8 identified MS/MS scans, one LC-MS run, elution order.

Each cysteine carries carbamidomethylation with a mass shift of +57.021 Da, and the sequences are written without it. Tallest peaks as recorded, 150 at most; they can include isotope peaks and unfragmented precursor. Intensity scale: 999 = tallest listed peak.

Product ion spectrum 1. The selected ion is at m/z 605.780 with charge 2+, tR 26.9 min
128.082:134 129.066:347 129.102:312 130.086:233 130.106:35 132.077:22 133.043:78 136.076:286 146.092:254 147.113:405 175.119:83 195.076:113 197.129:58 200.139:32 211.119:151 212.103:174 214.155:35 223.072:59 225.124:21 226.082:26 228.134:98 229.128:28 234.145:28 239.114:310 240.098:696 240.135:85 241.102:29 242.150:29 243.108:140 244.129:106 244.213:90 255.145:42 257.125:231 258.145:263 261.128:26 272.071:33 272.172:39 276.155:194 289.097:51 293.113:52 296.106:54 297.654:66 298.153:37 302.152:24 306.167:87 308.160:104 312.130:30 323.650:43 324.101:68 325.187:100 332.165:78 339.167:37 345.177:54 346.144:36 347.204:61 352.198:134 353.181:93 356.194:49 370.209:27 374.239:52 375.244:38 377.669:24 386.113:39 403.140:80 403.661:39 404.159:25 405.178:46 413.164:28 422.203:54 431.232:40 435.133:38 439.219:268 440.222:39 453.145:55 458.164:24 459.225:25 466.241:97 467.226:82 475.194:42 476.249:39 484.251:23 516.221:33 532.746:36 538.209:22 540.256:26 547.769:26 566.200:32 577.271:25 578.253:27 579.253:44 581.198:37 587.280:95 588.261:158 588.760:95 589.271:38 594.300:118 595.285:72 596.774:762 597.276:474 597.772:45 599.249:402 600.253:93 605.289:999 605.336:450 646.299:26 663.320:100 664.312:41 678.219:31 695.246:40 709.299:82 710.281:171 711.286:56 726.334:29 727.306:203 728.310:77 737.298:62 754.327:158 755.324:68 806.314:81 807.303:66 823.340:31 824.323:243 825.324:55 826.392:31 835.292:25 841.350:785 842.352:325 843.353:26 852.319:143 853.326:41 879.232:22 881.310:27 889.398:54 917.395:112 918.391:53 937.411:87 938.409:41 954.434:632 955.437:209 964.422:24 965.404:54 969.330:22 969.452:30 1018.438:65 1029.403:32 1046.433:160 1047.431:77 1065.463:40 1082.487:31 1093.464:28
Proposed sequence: QQINQCYEK [99%]
Source protein: Dynamin-like protein (EHI_052740, C4M3R5)
Assignments:
147.113 y1+
276.155 y2+
439.219 y3+
599.249 y4+
727.306 y5+
841.350 y6+
954.434 y7+
1082.487 y8+
257.125 b2+
370.209 b3+
484.251 b4+
129.102 y1-H2O+
130.086 y1-NH3+
258.145 y2-H2O+
709.299 y5-H2O+
710.281 y5-NH3+
823.340 y6-H2O+
824.323 y6-NH3+
937.411 y7-NH3+
1065.463 y8-NH3+
532.746 y8-H2O++
239.114 b2-H2O+
240.098 b2-NH3+
352.198 b3-H2O+
353.181 b3-NH3+
466.241 b4-H2O+
467.226 b4-NH3+
594.300 b5-H2O+
595.285 b5-NH3+
754.327 b6-H2O+
917.395 b7-H2O+
1046.433 b8-H2O+
229.128 a2+
596.774 prec-H2O++
200.139 int(IN-CO)
214.155 int(QI-CO)
228.134 int(IN)
242.150 int(QI)
243.108 int(NQ)
289.097 int(QC)
293.113 int(YE)
296.106 int(CY-CO)
324.101 int(CY)
356.194 int(QIN)
403.140 int(NQC)
435.133 int(CYE-H2O)
453.145 int(CYE)
516.221 int(INQC)
566.200 int(NQCY)
581.198 int(QCYE)
133.043 Imm-C(cam)
136.076 Imm-Y
130.106 y1-H2O+ isotope
241.102 b2-NH3+ isotope
440.222 y3+ isotope
597.276 prec-H2O++ isotope
597.772 prec-H2O++ 2nd isotope
600.253 y4+ isotope
711.286 y5-NH3+ isotope
728.310 y5+ isotope
755.324 b6-H2O+ isotope
825.324 y6-NH3+ isotope
842.352 y6+ isotope
843.353 y6+ 2nd isotope
918.391 b7-H2O+ isotope
938.409 y7-NH3+ isotope
955.437 y7+ isotope
1047.431 b8-H2O+ isotope

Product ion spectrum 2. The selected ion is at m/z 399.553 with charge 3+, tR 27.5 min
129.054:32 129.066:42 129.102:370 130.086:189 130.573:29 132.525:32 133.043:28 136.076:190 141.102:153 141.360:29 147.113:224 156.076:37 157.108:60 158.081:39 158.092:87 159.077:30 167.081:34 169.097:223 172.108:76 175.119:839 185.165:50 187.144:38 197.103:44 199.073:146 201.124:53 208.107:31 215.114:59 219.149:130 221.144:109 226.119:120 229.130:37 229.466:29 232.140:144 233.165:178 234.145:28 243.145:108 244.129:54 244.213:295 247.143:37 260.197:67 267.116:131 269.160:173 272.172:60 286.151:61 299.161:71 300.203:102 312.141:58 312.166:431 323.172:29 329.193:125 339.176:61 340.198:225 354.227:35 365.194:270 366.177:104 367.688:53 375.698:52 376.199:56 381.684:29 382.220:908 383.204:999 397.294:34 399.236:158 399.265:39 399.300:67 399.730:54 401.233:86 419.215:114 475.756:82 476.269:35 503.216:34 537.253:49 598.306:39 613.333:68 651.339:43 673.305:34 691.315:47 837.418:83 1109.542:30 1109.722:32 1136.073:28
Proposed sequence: VFISHHSEIK [90%]
Source protein: Uncharacterized protein (EHI_066300, C4MBC6)
Assignments:
147.113 y1+
260.197 y2+
476.269 y4+
613.333 y5+
375.698 y6++
837.418 y7+
419.215 y7++
475.756 y8++
247.143 b2+
129.102 y1-H2O+
130.086 y1-NH3+
219.149 a2+

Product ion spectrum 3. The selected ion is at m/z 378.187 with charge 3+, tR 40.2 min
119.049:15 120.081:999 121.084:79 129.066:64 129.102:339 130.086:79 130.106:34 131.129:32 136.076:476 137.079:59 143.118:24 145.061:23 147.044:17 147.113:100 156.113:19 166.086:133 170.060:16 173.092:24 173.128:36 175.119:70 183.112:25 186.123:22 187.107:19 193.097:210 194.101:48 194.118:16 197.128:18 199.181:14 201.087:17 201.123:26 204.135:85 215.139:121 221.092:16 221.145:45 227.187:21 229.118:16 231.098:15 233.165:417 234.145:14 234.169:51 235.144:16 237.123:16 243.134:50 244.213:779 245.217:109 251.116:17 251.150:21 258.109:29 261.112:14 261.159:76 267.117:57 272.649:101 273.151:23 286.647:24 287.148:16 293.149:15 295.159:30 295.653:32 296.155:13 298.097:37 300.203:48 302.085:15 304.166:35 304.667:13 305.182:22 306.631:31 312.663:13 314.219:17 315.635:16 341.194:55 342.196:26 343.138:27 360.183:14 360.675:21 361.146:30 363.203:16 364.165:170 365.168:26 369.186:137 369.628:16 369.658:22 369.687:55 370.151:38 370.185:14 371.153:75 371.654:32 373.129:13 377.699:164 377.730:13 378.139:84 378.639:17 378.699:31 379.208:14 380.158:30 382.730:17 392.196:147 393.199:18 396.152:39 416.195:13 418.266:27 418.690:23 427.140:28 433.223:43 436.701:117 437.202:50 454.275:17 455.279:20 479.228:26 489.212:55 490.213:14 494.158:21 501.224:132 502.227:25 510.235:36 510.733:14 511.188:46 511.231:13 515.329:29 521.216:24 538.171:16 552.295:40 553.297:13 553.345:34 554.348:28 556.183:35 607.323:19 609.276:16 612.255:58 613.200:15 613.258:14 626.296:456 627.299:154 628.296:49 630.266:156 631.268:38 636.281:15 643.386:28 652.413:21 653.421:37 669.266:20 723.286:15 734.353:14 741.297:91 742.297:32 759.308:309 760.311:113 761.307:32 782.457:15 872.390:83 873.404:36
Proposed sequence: LFLEEHCGK [99%]
Source protein: Uncharacterized protein (EHI_158120, C4M2D1)
Assignments:
147.113 y1+
204.135 y2+
364.165 y3+
501.224 y4+
251.116 y4++
630.266 y5+
315.635 y5++
759.308 y6+
380.158 y6++
872.390 y7+
436.701 y7++
510.235 y8++
261.159 b2+
129.102 y1-H2O+
130.086 y1-NH3+
186.123 y2-H2O+
187.107 y2-NH3+
612.255 y5-H2O+
306.631 y5-H2O++
741.297 y6-H2O+
371.153 y6-H2O++
233.165 a2+
378.139 int(EEH-H2O)
396.152 int(EEH)
427.140 int(EHC)
556.183 int(EEHC)
120.081 Imm-F
121.084 Imm-F isotope
130.106 y1-H2O+ isotope
234.169 a2+ isotope
365.168 y3+ isotope
371.654 y6-H2O++ isotope
437.202 y7++ isotope
502.227 y4+ isotope
510.733 y8++ isotope
511.231 y8++ 2nd isotope
613.258 y5-H2O+ isotope
631.268 y5+ isotope
742.297 y6-H2O+ isotope
760.311 y6+ isotope
761.307 y6+ 2nd isotope
Further peaks fit a co-eluting peptide: GYGAEVVLHGK, 3+, precursor 377.20. Ions: b2+ 221.092, y3+ 341.194, y4+ 454.275, y5+ 553.345, y6+ 652.413

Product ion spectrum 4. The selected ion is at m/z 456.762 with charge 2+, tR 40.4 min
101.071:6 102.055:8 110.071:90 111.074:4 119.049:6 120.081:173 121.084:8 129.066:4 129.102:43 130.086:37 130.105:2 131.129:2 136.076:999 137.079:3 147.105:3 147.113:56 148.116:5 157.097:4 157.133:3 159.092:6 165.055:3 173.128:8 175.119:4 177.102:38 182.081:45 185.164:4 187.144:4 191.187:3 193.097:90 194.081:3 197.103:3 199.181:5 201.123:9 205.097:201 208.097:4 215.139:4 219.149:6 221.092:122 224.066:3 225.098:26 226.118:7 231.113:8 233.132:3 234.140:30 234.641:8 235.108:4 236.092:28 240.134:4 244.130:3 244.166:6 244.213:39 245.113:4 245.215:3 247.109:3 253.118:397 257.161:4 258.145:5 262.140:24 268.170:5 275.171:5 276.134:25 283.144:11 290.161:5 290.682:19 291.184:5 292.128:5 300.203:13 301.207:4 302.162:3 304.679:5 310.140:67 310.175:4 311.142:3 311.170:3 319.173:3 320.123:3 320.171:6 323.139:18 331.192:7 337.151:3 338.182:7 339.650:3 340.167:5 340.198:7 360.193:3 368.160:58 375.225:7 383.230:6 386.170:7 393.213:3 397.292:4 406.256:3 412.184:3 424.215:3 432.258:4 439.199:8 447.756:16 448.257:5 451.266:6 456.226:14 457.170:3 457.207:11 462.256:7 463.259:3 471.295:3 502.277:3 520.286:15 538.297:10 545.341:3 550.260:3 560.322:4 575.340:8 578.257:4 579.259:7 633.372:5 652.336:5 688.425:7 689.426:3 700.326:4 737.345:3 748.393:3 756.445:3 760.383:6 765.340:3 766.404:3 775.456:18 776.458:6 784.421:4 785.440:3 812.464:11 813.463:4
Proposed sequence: HSILSIDK [90%]
Source protein: ethanolamine-phosphate cytidylyltransferase (EHI_140590, C4M3N1)
Assignments:
147.113 y1+
262.140 y2+
375.225 y3+
462.256 y4+
575.340 y5+
688.425 y6+
775.456 y7+
225.098 b2+
338.182 b3+
451.266 b4+
538.297 b5+
766.404 b7+
129.102 y1-H2O+
130.086 y1-NH3+
244.130 y2-H2O+
245.113 y2-NH3+
320.171 b3-H2O+
520.286 b5-H2O+
633.372 b6-H2O+
748.393 b7-H2O+
197.103 a2+
447.756 prec-H2O++
110.071 Imm-H
111.074 Imm-H isotope
130.105 y1-H2O+ isotope
148.116 y1+ isotope
448.257 prec-H2O++ isotope
463.259 y4+ isotope
689.426 y6+ isotope
776.458 y7+ isotope

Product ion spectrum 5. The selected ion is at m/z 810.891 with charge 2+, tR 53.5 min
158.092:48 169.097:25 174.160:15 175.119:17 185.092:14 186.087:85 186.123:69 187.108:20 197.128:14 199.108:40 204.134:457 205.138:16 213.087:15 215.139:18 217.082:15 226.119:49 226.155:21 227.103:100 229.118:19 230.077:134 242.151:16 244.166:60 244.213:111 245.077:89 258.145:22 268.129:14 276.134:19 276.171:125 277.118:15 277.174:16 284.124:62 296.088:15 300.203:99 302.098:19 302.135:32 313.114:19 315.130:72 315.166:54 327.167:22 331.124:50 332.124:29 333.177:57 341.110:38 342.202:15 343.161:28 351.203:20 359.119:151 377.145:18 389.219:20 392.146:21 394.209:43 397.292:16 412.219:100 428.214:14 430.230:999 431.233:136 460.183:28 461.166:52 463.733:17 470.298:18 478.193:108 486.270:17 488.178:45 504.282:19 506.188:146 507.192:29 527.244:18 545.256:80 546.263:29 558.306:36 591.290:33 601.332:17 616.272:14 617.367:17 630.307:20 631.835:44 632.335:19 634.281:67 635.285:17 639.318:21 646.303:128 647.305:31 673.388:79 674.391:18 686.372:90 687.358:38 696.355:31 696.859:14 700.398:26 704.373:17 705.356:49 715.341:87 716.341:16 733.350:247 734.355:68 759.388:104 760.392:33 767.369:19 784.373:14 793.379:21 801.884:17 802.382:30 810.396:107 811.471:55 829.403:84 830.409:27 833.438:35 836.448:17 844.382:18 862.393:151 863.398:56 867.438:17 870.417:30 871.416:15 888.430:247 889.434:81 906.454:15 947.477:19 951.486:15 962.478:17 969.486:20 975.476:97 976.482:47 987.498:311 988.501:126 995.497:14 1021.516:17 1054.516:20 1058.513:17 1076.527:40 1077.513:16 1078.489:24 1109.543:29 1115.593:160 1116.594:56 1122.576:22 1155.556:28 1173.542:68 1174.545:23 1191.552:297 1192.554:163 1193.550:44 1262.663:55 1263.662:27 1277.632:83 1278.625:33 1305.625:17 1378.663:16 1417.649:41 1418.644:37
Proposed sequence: GGDEFKVEITDPEGK [99%]
Source protein: Filamin 2, putative (EHI_104630, C4LZ72)
Assignments:
204.134 y2+
333.177 y3+
430.230 y4+
545.256 y5+
646.303 y6+
759.388 y7+
888.430 y8+
987.498 y9+
1115.593 y10+
558.306 y10++
1262.663 y11+
631.835 y11++
696.355 y12++
230.077 b3+
359.119 b4+
506.188 b5+
634.281 b6+
733.350 b7+
862.393 b8+
975.476 b9+
1076.527 b10+
1191.552 b11+
1417.649 b13+
186.123 y2-H2O+
187.108 y2-NH3+
315.166 y3-H2O+
412.219 y4-H2O+
527.244 y5-H2O+
870.417 y8-H2O+
969.486 y9-H2O+
341.110 b4-H2O+
488.178 b5-H2O+
616.272 b6-H2O+
715.341 b7-H2O+
844.382 b8-H2O+
1058.513 b10-H2O+
1173.542 b11-H2O+
331.124 a4+
478.193 a5+
705.356 a7+
947.477 a9+
801.884 prec-H2O++
802.382 prec-NH3++
185.092 int(DP-CO)
197.128 int(IT-H2O)
199.108 int(PE-CO)
213.087 int(DP)
215.139 int(IT)
217.082 int(TD)
227.103 int(PE)
229.118 int(VE)
245.077 int(DE)
276.171 int(FK)
277.118 int(EF)
284.124 int(PEG)
302.098 int(GDE)
342.202 int(VEI)
392.146 int(DEF)
470.298 int(KVEI)
504.282 int(EFKV)
205.138 y2+ isotope
277.174 int(FK) isotope
431.233 y4+ isotope
507.192 b5+ isotope
546.263 y5+ isotope
632.335 y11++ isotope
635.285 b6+ isotope
647.305 y6+ isotope
696.859 y12++ isotope
716.341 b7-H2O+ isotope
734.355 b7+ isotope
760.392 y7+ isotope
863.398 b8+ isotope
871.416 y8-H2O+ isotope
889.434 y8+ isotope
976.482 b9+ isotope
988.501 y9+ isotope
1116.594 y10+ isotope
1174.545 b11-H2O+ isotope
1192.554 b11+ isotope
1193.550 b11+ 2nd isotope
1263.662 y11+ isotope
1418.644 b13+ isotope

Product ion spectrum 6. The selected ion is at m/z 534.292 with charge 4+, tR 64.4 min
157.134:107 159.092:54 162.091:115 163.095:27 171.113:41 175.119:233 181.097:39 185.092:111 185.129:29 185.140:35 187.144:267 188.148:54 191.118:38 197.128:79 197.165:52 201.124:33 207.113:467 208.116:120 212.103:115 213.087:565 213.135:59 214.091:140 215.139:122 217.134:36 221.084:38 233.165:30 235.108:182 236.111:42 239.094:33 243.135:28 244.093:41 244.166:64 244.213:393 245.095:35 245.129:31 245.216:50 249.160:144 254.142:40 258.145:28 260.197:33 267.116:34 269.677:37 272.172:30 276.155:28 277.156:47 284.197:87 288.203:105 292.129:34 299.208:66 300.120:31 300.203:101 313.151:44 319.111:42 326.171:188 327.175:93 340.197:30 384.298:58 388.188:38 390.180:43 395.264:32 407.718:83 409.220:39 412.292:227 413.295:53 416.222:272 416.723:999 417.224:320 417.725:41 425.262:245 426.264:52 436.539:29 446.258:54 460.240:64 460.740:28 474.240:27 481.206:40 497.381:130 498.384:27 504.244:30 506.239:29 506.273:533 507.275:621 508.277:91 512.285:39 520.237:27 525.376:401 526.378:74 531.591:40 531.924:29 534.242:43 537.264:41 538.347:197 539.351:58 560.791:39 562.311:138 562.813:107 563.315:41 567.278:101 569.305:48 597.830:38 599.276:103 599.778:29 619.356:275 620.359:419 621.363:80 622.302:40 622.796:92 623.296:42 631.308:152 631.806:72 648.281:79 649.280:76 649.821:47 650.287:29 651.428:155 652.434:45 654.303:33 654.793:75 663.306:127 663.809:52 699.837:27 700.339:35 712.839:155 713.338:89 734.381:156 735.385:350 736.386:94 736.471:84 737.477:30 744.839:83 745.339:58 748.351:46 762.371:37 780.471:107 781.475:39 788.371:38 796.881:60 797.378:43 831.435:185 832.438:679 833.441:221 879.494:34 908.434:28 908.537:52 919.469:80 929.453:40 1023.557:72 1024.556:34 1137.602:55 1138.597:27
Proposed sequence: KGLLLPNTCNDQELLHLR [99%]
Source protein: Eukaryotic translation initiation factor 6 (EIF6, C4M2Q1)
Assignments:
175.119 y1+
288.203 y2+
425.262 y3+
213.135 y3++
538.347 y4+
269.677 y4++
651.428 y5+
780.471 y6+
908.537 y7+
1023.557 y8+
512.285 y8++
1137.602 y9+
569.305 y9++
699.837 y11++
537.264 y13+++
299.208 b3+
412.292 b4+
525.376 b5+
736.471 b7+
446.258 y7-NH3++
560.791 y9-NH3++
748.351 y12-NH3++
796.881 y13-NH3++
395.264 b4-NH3+
384.298 a4+
497.381 a5+
413.295 b4+ isotope
426.264 y3+ isotope
498.384 a5+ isotope
526.378 b5+ isotope
539.351 y4+ isotope
652.434 y5+ isotope
700.339 y11++ isotope
737.477 b7+ isotope
781.475 y6+ isotope
797.378 y13-NH3++ isotope
1024.556 y8+ isotope
1138.597 y9+ isotope
Further peaks fit a co-eluting peptide: FSPDLPFSR, 2+, precursor 533.27. Ions: b2+ 235.108, y3+ 409.220, y4+ 506.273, y5+ 619.356, y6+ 734.381, y7+ 831.435

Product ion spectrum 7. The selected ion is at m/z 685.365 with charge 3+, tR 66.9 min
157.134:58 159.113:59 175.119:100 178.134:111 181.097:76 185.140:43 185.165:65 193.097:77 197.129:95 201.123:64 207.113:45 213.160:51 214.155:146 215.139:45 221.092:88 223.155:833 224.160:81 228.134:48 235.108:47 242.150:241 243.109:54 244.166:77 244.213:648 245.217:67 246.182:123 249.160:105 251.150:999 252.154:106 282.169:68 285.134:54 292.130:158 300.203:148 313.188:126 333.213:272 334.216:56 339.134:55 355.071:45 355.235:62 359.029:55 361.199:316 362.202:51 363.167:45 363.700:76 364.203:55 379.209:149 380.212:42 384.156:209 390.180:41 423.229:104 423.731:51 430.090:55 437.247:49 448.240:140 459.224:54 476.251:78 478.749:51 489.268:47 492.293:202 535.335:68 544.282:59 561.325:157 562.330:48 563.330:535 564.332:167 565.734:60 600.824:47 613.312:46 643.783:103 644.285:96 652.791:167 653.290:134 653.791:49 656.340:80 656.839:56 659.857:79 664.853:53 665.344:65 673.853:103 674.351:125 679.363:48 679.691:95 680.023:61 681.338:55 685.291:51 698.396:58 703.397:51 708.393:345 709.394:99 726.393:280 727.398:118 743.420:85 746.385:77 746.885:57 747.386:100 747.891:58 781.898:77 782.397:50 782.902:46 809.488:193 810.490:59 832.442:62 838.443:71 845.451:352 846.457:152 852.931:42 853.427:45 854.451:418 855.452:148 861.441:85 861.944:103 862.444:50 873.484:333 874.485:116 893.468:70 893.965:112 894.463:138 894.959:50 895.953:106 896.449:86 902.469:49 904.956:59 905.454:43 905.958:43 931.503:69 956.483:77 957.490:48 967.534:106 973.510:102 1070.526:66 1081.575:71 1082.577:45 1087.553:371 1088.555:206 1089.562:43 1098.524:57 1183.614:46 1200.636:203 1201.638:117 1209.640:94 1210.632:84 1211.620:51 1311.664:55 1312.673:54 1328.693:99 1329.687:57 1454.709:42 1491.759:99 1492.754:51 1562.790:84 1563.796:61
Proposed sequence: HLQLAYQINQHFLDSVK [99%]
Source protein: Alpha-1,4 glucan phosphorylase (EHI_138380, C4M3I0)
Assignments:
246.182 y2+
333.213 y3+
448.240 y4+
561.325 y5+
708.393 y6+
845.451 y7+
423.229 y7++
973.510 y8+
1087.553 y9+
544.282 y9++
1200.636 y10+
600.824 y10++
1328.693 y11+
664.853 y11++
1491.759 y12+
746.385 y12++
1562.790 y13+
781.898 y13++
838.443 y14++
902.469 y15++
251.150 b2+
379.209 b3+
492.293 b4+
563.330 b5+
282.169 b5++
726.393 b6+
363.700 b6++
854.451 b7+
967.534 b8+
1081.575 b9+
1209.640 b10+
673.853 b11++
747.386 b12++
861.441 b14++
904.956 b15++
956.483 y8-NH3+
478.749 y8-NH3++
1070.526 y9-NH3+
1183.614 y10-NH3+
1311.664 y11-NH3+
656.340 y11-NH3++
893.468 y15-H2O++
893.965 y15-NH3++
361.199 b3-H2O+
665.344 b11-NH3++
852.931 b14-NH3++
895.953 b15-H2O++
223.155 a2+
535.335 a5+
698.396 a6+
679.363 prec-H2O+++
679.691 prec-NH3+++
207.113 int(AY-CO)
214.155 int(LQ-CO)
228.134 int(IN)
235.108 int(AY)
242.150 int(LQ)
243.109 int(NQ)
285.134 int(HF)
292.130 int(YQ)
313.188 int(QLA)
355.235 int(LQL)
363.167 int(AYQ)
476.251 int(QLAY)
224.160 a2+ isotope
252.154 b2+ isotope
334.216 y3+ isotope
362.202 b3-H2O+ isotope
364.203 b6++ isotope
380.212 b3+ isotope
423.731 y7++ isotope
562.330 y5+ isotope
564.332 b5+ isotope
656.839 y11-NH3++ isotope
674.351 b11++ isotope
680.023 prec-NH3+++ isotope
709.394 y6+ isotope
727.398 b6+ isotope
746.885 y12++ isotope
747.891 b12++ isotope
782.397 y13++ isotope
782.902 y13++ 2nd isotope
846.457 y7+ isotope
853.427 b14-NH3++ isotope
855.452 b7+ isotope
861.944 b14++ isotope
862.444 b14++ 2nd isotope
894.463 y15-NH3++ isotope
894.959 y15-NH3++ 2nd isotope
896.449 b15-H2O++ isotope
905.454 b15++ isotope
905.958 b15++ 2nd isotope
957.490 y8-NH3+ isotope
1082.577 b9+ isotope
1088.555 y9+ isotope
1089.562 y9+ 2nd isotope
1201.638 y10+ isotope
1312.673 y11-NH3+ isotope
1329.687 y11+ isotope
1492.754 y12+ isotope
1563.796 y13+ isotope

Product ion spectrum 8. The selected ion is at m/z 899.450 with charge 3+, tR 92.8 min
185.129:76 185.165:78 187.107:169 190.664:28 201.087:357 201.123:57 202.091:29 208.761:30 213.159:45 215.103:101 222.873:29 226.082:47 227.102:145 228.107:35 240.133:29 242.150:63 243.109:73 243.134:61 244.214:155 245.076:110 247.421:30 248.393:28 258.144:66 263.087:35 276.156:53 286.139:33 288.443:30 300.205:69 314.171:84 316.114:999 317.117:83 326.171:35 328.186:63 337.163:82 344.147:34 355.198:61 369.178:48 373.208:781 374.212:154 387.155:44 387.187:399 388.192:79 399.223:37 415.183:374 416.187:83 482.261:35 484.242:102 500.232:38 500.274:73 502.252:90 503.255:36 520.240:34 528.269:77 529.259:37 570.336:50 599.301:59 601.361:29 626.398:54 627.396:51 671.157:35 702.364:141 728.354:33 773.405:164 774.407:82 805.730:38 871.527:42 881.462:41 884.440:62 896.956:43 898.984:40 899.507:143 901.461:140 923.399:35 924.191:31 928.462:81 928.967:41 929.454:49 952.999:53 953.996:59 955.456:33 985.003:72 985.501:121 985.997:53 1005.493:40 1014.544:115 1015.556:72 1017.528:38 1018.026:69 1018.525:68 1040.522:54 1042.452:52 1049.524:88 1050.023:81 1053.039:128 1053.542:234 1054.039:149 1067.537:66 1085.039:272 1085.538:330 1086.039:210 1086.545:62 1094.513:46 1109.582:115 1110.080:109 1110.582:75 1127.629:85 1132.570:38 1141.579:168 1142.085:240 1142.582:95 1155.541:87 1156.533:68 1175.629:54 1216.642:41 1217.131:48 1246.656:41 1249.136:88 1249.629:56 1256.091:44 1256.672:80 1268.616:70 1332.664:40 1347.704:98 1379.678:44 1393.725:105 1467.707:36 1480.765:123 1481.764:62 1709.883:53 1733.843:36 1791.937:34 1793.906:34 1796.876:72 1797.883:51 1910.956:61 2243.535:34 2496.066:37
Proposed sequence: AEDVIAELM[+15.9949]DLSHELLQASLEPEK [99%]
Source protein: Phosphoglucomutase/phosphomannomutase family protein (EHI_185280, C4M3Z6)
Assignments:
276.156 y2+
373.208 y3+
187.107 y3++
502.252 y4+
702.364 y6+
773.405 y7+
901.461 y8+
1014.544 y9+
1127.629 y10+
1256.672 y11+
1393.725 y12+
1480.765 y13+
928.462 y16++
985.003 y17++
1049.524 y18++
1085.039 y19++
1141.579 y20++
201.087 b2+
316.114 b3+
415.183 b4+
528.269 b5+
599.301 b6+
728.354 b7+
258.144 y2-H2O+
355.198 y3-H2O+
484.242 y4-H2O+
884.440 y8-NH3+
952.999 y17-CH4SO++
1017.528 y18-CH4SO++
1040.522 y18-H2O++
1053.039 y19-CH4SO++
1109.582 y20-CH4SO++
1132.570 y20-H2O++
387.187 a4+
500.274 a5+
185.129 int(IA)
185.165 int(VI-CO)
201.123 int(LS)
213.159 int(VI)
215.103 int(DV)
227.102 int(EP)
242.150 int(LQ)
243.134 int(EL)
245.076 int(ED)
314.171 int(IAE)
328.186 int(DVI)
344.147 int(EDV)
399.223 int(DVIA)
202.091 b2+ isotope
228.107 int(EP) isotope
317.117 b3+ isotope
374.212 y3+ isotope
388.192 a4+ isotope
416.187 b4+ isotope
503.255 y4+ isotope
774.407 y7+ isotope
928.967 y16++ isotope
985.501 y17++ isotope
985.997 y17++ 2nd isotope
1015.556 y9+ isotope
1018.026 y18-CH4SO++ isotope
1018.525 y18-CH4SO++ 2nd isotope
1050.023 y18++ isotope
1053.542 y19-CH4SO++ isotope
1054.039 y19-CH4SO++ 2nd isotope
1085.538 y19++ isotope
1086.039 y19++ 2nd isotope
1086.545 y19++ 3rd isotope
1110.080 y20-CH4SO++ isotope
1110.582 y20-CH4SO++ 2nd isotope
1142.085 y20++ isotope
1142.582 y20++ 2nd isotope
1481.764 y13+ isotope

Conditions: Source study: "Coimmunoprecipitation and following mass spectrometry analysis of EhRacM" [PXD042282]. The sample derives from Entamoeba histolytica HM-1:IMSS. The study asks which proteins bind the Rho small GTPase EhRacM, a negative regulator of macropinocytosis in Entamoeba histolytica. HA-tagged EhRacM and an empty HA vector (mock) were expressed in trophozoites, crosslinked, and immunoprecipitated with anti-HA. Three independent co-IP pairs were analysed by shotgun proteomics. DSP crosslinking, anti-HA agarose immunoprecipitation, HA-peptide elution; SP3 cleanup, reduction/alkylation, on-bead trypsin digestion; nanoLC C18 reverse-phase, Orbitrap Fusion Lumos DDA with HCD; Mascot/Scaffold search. Experimental condition: strain: HM-1:IMSS; material: trophozoites; genotype: empty vector (pEhEx-HA mock); treatment: DSP crosslinking; medium: BIS medium; extract: anti-HA co-immunoprecipitation eluate. Digestion: trypsin. MS used: Orbitrap Fusion Lumos.